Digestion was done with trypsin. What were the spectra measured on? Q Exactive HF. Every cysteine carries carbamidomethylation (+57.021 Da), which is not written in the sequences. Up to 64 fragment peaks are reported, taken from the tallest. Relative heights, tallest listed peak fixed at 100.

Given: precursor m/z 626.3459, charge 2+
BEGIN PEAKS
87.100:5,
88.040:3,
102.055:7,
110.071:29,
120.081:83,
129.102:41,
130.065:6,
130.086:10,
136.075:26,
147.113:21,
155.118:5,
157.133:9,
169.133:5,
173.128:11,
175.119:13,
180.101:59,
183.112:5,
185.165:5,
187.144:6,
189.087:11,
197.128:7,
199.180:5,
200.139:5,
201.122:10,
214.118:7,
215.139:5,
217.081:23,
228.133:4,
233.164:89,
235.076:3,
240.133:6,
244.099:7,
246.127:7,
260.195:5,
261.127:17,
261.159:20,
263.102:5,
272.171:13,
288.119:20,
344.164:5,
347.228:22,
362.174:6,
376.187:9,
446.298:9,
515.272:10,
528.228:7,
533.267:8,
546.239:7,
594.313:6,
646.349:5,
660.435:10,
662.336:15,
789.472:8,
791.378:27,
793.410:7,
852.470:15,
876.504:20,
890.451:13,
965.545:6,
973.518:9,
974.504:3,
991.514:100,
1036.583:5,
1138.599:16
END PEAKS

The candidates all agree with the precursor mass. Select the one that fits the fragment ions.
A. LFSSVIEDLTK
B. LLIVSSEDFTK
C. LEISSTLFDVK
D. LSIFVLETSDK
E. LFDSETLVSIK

LFDSETLVSIK, option E. For the b and y ions, the match counts are 4 for A, 2 for B, 2 for C, 3 for D and 10 for E.

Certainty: 99%
Assigned peaks:
147.113 → y1
260.195 → y2
347.228 → y3
446.298 → y4
660.435 → y6
789.472 → y7
876.504 → y8
1138.599 → y10
261.159 → b2
376.187 → b3
129.102 → y1-H2O
130.086 → y1-NH3
973.518 → y9-H2O
974.504 → y9-NH3
233.164 → a2
173.128 → int. SI-CO
183.112 → int. SI-H2O
187.144 → int. TL-CO
189.087 → int. SE-CO
197.128 → int. TL-H2O
201.122 → int. SI
215.139 → int. TL
217.081 → int. SE
263.102 → int. FD
88.040 → D immonium
102.055 → E immonium
120.081 → F immonium
Likely co-fragmented peptide: LM[+15.9949]TVEFGWPR (2+), giving y1 175.119, b2 261.127, y2 272.171, b3 362.174, y4 515.272, y5 662.336, y6 791.378, y7 890.451